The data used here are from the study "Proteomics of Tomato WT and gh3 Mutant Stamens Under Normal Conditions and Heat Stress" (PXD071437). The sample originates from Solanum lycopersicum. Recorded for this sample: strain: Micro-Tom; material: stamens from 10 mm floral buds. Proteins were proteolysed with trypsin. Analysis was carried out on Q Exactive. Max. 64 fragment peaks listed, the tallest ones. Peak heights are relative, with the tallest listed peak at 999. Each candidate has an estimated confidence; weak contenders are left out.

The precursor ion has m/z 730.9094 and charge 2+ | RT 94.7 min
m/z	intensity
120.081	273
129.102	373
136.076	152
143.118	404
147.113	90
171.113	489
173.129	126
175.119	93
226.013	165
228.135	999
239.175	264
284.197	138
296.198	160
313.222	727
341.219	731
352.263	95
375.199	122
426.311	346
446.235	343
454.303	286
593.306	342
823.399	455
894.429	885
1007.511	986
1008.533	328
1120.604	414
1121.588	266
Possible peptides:
- GLGLILATEFANNK (99%)
Formula: C66H109N17O20; Calculated mass: 1459.8035 Da; Matched intensity: 84%; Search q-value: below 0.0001; Protein: Gamma aminobutyrate transaminase 1, mitochondrial (GABA-TP1, Q84P54); Measured neutral mass: 1459.804 Da; Stretches of unproven order: G1-L2, T8-E9
Peak labels: b3 = 228.14; y9 = 1007.51; y8 = 894.43; b4 = 341.22; a4 = 313.22; b2 = 171.11; y7 = 823.40; y10 = 1120.60; a2 = 143.12; y1-H2O = 129.10; a5 = 426.31; y4 = 446.24; y5 = 593.31; b5 = 454.30; immonium F = 120.08; internal LGL = 284.20; y3 = 375.20; y1 = 147.11